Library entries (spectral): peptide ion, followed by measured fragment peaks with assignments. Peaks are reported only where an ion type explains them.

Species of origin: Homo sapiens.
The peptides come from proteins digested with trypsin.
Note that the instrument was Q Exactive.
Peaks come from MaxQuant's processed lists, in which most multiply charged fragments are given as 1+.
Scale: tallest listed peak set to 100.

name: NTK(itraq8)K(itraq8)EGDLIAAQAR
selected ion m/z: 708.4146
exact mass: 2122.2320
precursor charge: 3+
Peak m/z  RelativeIntensity  Annotation
112.0877  10  imm. R-NH3
158.0927  13  y1-NH3
175.1196  59  y1
246.1570  10  y2
305.2116  42  whole tag
445.2549  23  y4
516.2913  63  y5
540.8535  12  b4^2+
605.3780  22  b5^2+
629.3775  51  y6
742.4589  100  y7
857.4929  21  y8
914.5082  90  y9
1043.5519  85  y10
1381.7946  83  b7
1475.8492  36  y11
1494.8833  25  b8
1607.9778  19  b9
1678.9987  17  b10
Confidence in the match: almost certain